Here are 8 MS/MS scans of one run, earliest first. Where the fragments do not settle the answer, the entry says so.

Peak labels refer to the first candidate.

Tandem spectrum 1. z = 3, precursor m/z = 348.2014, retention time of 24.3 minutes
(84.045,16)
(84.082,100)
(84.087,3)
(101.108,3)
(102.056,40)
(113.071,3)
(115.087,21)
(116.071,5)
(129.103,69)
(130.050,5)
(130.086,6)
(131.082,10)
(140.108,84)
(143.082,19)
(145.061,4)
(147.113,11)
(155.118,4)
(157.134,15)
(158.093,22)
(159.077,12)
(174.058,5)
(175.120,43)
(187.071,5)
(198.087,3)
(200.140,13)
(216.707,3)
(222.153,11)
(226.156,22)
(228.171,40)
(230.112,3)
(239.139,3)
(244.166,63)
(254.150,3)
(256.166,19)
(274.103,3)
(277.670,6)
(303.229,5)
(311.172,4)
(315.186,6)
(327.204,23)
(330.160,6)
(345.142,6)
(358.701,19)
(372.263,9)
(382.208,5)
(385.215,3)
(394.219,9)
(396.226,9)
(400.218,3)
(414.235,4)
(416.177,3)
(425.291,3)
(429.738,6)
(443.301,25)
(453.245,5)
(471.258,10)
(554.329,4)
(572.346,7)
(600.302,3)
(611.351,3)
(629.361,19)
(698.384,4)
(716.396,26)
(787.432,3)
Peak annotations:
y1	147.11
y2	244.17
y3	372.26
y4	443.30
y4 2+	222.15
y5	572.35
y6	629.36
y6 2+	315.19
y7	716.40
y7 2+	358.70
y8	787.43
y8 2+	394.22
y9 2+	429.74
b2	256.17
b3	327.20
b4	414.24
b5	471.26
b6	600.30
b8 2+	400.22
y1-H2O	129.10
y1-NH3	130.09
y2-H2O	226.16
y4-H2O	425.29
y5-H2O	554.33
y5-H2O 2+	277.67
y6-H2O	611.35
y7-H2O	698.38
y8-H2O 2+	385.22
b2-NH3	239.14
b4-H2O	396.23
b5-H2O	453.25
a1	157.13
a2	228.17
int AA-CO	115.09
int AS-CO	131.08
int AA	143.08
int SG	145.06
int AS	159.08
int GE	187.07
int AK	200.14
int AAS	230.11
int SGE	274.10
int ASGE	345.14
E-H2O immonium	84.05
K-NH3 immonium	84.08
K immonium	101.11
E immonium	102.06
Putative peptide: K(prop)AASGEAKPK
ID confidence: low, 50%
Lower-ranked matches: (prop)-KAASGEAKPK (low, 40%)
Same sequence; the site is what is uncertain.
Observed mass: 1041.582 Da

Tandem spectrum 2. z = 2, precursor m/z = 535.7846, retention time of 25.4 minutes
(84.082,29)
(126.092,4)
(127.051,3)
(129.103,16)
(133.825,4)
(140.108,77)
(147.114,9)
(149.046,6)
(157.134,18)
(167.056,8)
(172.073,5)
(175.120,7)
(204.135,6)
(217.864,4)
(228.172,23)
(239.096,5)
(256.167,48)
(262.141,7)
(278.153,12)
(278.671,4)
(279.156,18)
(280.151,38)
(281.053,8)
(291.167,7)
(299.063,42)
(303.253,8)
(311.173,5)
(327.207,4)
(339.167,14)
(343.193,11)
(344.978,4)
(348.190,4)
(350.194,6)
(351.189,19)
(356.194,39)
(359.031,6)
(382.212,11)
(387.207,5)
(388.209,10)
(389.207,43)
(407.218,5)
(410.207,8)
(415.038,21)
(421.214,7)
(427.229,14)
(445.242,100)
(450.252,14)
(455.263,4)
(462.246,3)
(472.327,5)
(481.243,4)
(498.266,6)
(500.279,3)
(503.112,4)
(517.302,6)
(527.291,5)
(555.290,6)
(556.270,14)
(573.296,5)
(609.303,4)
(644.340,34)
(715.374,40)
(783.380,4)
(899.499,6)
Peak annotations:
y1	147.11
y2	204.14
y3	291.17
y4	348.19
y5	445.24
y6	573.30
y7	644.34
y8	715.37
y9	899.50
y9 2+	450.25
b2	172.07
b3	356.19
b4	427.23
b5	498.27
y1-H2O	129.10
y6-H2O	555.29
y6-NH3	556.27
y6-H2O 2+	278.15
b3-NH3	339.17
b4-NH3	410.21
b5-NH3	481.24
b6-NH3	609.30
int K(prop)AAQ	455.26
K-NH3 immonium	84.08
Putative peptide: GNK(prop)AAQPGSGK
ID confidence: fairly high, 90%
Lower-ranked matches: nothing close
Observed mass: 1069.555 Da

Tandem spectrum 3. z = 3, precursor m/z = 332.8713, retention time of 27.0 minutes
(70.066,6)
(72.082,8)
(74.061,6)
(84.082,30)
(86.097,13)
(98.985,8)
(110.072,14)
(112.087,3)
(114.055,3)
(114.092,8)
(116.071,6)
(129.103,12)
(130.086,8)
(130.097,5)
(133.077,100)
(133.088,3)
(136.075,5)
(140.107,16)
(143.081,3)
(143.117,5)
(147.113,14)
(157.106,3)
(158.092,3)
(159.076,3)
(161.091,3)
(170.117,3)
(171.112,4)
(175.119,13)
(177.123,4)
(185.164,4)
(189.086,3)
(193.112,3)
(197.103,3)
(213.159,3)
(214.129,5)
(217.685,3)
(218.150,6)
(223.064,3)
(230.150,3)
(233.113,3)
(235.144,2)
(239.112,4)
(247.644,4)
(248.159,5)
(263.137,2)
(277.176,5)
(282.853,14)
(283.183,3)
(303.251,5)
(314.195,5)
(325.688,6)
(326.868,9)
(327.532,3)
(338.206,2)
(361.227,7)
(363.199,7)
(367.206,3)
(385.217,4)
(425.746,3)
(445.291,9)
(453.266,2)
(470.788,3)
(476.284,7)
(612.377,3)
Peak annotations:
y1	147.11
y1 2+	74.06
y2	248.16
y3	385.22
y3 2+	193.11
b2	214.13
b5	612.38
b7 2+	425.75
y1-H2O	129.10
y1-NH3	130.09
y2-H2O	230.15
y2-NH3 2+	116.07
y3-H2O	367.21
b2-NH3	197.10
precursor-H2O 3+	326.87
K-NH3 immonium	84.08
L/I immonium	86.10
H immonium	110.07
R-NH3 immonium	112.09
Putative peptide: GRLTK(prop)HTK
ID confidence: fairly high, 85%
Lower-ranked matches: nothing close
Observed mass: 995.592 Da

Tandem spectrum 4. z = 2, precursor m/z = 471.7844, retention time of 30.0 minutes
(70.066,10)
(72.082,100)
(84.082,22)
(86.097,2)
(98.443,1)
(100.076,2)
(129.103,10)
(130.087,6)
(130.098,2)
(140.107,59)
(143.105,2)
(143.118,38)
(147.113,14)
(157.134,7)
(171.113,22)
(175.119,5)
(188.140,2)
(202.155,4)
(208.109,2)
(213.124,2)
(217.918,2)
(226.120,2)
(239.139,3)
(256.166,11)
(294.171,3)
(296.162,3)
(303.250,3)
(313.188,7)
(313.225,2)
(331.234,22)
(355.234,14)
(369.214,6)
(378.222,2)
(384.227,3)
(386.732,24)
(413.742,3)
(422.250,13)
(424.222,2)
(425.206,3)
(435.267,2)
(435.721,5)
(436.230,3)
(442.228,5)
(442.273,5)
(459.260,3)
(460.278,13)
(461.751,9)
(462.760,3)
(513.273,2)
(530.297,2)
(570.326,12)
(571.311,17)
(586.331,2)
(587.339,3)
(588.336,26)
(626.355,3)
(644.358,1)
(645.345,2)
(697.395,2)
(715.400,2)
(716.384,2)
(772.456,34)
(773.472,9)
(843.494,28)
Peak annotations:
y1	147.11
y2	331.23
y3	460.28
y4	588.34
y5	772.46
y5 2+	386.73
y6	843.49
y6 2+	422.25
b2	171.11
b3	355.23
y1-H2O	129.10
y1-NH3	130.09
y2-H2O	313.23
y4-H2O	570.33
y4-NH3	571.31
y5-NH3 2+	378.22
y6-NH3 2+	413.74
a2	143.12
int AK(prop)	256.17
int K(prop)Q	313.19
int AK(prop)Q	384.23
int K(prop)QE-H2O	424.22
int K(prop)QE	442.23
int K(prop)QEK(prop)	626.36
V immonium	72.08
K-NH3 immonium	84.08
Putative peptide: VAK(prop)QEK(prop)K
ID confidence: fairly high, 90%
Lower-ranked matches: nothing close
Observed mass: 941.554 Da

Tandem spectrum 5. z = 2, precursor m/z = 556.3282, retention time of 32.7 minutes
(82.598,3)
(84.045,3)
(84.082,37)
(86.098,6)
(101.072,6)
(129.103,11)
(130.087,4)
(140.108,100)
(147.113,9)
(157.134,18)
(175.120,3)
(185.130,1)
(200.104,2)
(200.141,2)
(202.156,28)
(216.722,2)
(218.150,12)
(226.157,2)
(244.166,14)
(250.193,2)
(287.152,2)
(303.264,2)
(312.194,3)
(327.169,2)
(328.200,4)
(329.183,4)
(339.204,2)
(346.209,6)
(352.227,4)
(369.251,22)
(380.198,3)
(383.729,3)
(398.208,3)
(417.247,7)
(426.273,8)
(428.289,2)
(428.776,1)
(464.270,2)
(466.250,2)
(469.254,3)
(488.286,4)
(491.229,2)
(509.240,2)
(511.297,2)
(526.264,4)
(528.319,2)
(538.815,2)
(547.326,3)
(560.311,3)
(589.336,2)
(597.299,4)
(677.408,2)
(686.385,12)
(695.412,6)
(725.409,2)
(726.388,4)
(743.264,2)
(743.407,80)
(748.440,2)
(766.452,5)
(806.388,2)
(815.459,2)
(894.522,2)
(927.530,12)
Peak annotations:
y1	147.11
y2	218.15
y3	346.21
y4	417.25
y5	488.29
y6	589.34
y7	686.39
y8	743.41
y9	927.53
y9 2+	464.27
b1	185.13
b2	369.25
b3	426.27
b6	695.41
b7	766.45
b7 2+	383.73
y1-H2O	129.10
y1-NH3	130.09
y2-H2O	200.14
y3-H2O	328.20
y3-NH3	329.18
y8-NH3	726.39
b2-NH3	352.23
b6-H2O	677.41
b6-H2O 2+	339.20
b7-H2O	748.44
a1	157.13
precursor-H2O 2+	547.33
int AQ	200.10
int GPTA	327.17
Q-NH3 immonium	84.05
K-NH3 immonium	84.08
Q immonium	101.07
Putative peptide: (prop)-KK(prop)GPTAAQAK
ID confidence: medium, 75%
Lower-ranked matches: K(prop)K(prop)GPTAAQAK (very low, 10%)
Same sequence; the site is what is uncertain.
Observed mass: 1110.642 Da

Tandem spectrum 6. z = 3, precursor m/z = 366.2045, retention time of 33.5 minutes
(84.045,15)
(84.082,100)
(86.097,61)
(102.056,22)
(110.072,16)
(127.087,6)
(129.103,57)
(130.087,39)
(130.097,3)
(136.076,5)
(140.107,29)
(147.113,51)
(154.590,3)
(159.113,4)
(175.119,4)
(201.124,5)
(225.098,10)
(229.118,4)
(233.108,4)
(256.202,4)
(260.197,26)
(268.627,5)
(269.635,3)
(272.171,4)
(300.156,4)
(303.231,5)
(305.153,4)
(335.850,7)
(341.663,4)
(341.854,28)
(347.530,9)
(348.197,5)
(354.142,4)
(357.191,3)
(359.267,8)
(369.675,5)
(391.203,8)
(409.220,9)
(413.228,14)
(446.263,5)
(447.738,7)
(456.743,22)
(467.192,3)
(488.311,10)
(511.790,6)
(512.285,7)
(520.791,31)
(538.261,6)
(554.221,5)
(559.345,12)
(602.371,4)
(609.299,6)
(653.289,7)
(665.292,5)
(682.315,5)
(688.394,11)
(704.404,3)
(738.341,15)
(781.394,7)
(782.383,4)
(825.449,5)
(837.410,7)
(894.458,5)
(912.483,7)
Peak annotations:
y1	147.11
y2	260.20
y3	359.27
y4	488.31
y5	559.35
y6	688.39
y7	825.45
y7 2+	413.23
y8	912.48
y8 2+	456.74
b3	409.22
b4	538.26
b4 2+	269.64
b5	609.30
b5 2+	305.15
b6	738.34
b6 2+	369.68
b7	837.41
y1-H2O	129.10
y1-NH3	130.09
y8-H2O	894.46
y8-H2O 2+	447.74
int EV-CO	201.12
int SH	225.10
int EV	229.12
int AEV	300.16
int SHE	354.14
int HEAE	467.19
E-H2O immonium	84.05
K-NH3 immonium	84.08
L/I immonium	86.10
E immonium	102.06
H immonium	110.07
Putative peptide: (prop)-KSHEAEVLK
ID confidence: low, 45%
Lower-ranked matches: K(prop)SHEAEVLK (low, 40%)
Same sequence; the site is what is uncertain.
Observed mass: 1095.592 Da

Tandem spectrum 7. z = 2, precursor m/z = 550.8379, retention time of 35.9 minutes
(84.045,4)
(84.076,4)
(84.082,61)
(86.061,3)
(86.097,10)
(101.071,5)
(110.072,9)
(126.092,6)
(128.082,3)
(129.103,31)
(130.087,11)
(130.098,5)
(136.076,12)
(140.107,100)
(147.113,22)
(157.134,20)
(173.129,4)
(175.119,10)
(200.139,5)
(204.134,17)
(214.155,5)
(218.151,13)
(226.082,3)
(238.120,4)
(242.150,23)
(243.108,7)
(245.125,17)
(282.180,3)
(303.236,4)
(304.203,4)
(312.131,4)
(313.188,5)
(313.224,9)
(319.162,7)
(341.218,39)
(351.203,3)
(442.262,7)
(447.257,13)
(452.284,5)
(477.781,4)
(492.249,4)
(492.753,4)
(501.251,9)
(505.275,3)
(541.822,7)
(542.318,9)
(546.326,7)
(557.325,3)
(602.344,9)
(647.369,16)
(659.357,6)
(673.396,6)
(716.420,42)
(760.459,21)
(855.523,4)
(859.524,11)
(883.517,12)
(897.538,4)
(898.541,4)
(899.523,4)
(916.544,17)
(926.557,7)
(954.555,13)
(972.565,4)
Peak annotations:
y1	147.11
y2	204.13
y3	319.16
y4	447.26
y5	546.33
y6	647.37
y7	760.46
y8	859.52
y9	916.54
b2	242.15
b3	341.22
b8	897.54
b9	954.56
b9 2+	477.78
y1-H2O	129.10
y1-NH3	130.09
y9-H2O	898.54
y9-NH3	899.52
a1	157.13
a2	214.16
a3	313.22
precursor-NH3 2+	542.32
K-NH3 immonium	84.08
L/I immonium	86.10
Putative peptide: K(prop)GVITVKDGK
ID confidence: fairly high, 90%
Lower-ranked matches: nothing close
Observed mass: 1099.661 Da

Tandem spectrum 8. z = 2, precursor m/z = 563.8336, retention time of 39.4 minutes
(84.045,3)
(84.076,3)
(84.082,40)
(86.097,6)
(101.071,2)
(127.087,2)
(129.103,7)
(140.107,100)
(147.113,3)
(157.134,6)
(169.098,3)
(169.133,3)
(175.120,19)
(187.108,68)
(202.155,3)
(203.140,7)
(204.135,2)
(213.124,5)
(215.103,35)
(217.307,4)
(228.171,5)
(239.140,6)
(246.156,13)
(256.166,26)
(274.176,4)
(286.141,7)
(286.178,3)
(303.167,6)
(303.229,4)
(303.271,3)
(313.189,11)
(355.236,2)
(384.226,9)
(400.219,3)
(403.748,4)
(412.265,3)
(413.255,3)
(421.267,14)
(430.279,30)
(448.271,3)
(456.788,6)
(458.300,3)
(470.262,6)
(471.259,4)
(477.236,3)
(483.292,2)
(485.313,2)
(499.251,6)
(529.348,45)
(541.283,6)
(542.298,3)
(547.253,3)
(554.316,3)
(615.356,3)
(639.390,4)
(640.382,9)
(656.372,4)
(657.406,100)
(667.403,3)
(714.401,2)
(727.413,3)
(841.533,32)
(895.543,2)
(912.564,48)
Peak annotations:
y1	175.12
y2	246.16
y3	430.28
y4	529.35
y5	657.41
y6	841.53
y6 2+	421.27
y7	912.56
y7 2+	456.79
b2	215.10
b3	286.14
b4	470.26
y3-H2O	412.27
y3-NH3	413.26
y5-NH3	640.38
y7-NH3	895.54
y7-NH3 2+	448.27
a2	187.11
int AK(prop)-CO	228.17
int AK(prop)	256.17
int K(prop)Q	313.19
int VAK(prop)	355.24
int AK(prop)Q	384.23
int VAK(prop)Q	483.29
Q-NH3 immonium	84.05
Q immonium	101.07
Putative peptide: DVAK(prop)QVK(prop)AR
ID confidence: fairly high, 90%
Lower-ranked matches: nothing close
Observed mass: 1125.653 Da

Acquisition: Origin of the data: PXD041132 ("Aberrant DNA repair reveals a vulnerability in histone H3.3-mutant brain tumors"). The biological source of the sample is Homo sapiens. The sample: strain: U2OS; material: cells (histone gel bands from total extract). Proteolysis: trypsin. Precursors were fragmented using HCD; instrument: Q Exactive HF.